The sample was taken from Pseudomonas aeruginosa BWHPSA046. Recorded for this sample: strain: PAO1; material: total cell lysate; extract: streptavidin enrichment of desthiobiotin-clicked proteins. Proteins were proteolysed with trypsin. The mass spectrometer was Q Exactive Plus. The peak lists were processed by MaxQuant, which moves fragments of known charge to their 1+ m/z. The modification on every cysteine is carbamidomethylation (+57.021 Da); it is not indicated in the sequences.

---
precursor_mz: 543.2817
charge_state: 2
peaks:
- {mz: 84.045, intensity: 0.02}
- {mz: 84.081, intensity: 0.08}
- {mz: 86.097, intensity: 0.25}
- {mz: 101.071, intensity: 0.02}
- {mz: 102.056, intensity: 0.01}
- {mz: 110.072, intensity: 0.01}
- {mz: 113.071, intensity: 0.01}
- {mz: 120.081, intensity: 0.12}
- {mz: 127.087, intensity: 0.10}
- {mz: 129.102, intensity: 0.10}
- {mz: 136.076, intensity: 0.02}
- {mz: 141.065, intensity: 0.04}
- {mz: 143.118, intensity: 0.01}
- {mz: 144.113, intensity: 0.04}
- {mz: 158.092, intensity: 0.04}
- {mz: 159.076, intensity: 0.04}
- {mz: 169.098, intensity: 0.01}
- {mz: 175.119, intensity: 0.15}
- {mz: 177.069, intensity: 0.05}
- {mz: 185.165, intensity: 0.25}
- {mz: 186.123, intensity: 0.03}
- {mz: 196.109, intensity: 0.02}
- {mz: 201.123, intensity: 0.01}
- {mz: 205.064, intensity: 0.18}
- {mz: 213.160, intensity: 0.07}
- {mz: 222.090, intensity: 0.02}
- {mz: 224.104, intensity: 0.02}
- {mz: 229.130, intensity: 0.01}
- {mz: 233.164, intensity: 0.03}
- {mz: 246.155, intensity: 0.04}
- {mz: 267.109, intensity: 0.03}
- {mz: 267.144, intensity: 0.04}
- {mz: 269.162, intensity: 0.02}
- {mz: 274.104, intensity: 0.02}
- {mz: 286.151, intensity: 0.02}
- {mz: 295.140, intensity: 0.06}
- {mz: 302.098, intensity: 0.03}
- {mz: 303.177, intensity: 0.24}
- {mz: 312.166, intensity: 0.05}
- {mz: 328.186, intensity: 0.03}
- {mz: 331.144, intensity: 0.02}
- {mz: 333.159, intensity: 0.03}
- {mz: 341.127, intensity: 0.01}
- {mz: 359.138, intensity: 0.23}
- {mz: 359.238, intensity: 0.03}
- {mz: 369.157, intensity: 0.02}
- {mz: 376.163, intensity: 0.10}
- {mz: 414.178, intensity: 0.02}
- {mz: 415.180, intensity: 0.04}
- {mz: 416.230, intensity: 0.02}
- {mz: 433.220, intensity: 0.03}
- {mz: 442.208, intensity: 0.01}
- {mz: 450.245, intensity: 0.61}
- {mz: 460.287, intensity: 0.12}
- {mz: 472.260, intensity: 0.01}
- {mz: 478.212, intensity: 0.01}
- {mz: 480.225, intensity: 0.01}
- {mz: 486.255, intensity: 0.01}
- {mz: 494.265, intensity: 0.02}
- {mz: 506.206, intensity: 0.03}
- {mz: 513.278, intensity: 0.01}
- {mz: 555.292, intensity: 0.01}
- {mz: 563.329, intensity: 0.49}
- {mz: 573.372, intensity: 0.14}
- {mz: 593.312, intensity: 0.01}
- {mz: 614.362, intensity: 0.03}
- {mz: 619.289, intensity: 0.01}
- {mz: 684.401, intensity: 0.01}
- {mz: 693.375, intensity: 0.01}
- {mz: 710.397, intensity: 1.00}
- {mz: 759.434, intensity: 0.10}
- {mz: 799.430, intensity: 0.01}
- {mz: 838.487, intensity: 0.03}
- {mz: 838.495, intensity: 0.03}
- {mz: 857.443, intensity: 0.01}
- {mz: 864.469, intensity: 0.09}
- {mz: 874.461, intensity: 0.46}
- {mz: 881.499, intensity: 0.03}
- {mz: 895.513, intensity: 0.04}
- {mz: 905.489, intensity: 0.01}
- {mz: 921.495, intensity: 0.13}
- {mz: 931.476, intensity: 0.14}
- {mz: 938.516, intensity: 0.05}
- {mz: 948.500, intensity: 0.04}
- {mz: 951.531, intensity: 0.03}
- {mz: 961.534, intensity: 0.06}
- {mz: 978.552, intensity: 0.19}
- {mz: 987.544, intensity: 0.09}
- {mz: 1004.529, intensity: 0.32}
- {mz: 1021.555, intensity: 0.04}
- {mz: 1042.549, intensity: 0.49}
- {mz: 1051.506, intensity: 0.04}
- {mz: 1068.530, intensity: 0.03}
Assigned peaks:
86.097 → Imm-L/I
120.081 → Imm-F
141.065 → b2-CH4SO
158.092 → y1-NH3
175.119 → y1
177.069 → a2
205.064 → b2
229.130 → y2-NH3
246.155 → y2
286.151 → y3-NH3
303.177 → y3
312.166 → b3-CH4SO
359.138 → b3-NH3
376.163 → b3
433.220 → y4-NH3
450.245 → y4
506.206 → b4-NH3
563.329 → y5
619.289 → b5-NH3
693.375 → y6-NH3
710.397 → y6
864.469 → y7-NH3
881.499 → y7
921.495 → y8-NH3
938.516 → y8
ID: M[Oxidation]GK[Carbamyl]FIFGAR
Est. probability: 90%
Mods: oxidation on M1 and carbamylation on K3
Formula: C49H76N14O12S
Calculated mass: 1084.5488 Da
Mass error: +0.1 ppm
Bond coverage: 8 of 8
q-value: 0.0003
Residues whose order the peaks leave open: none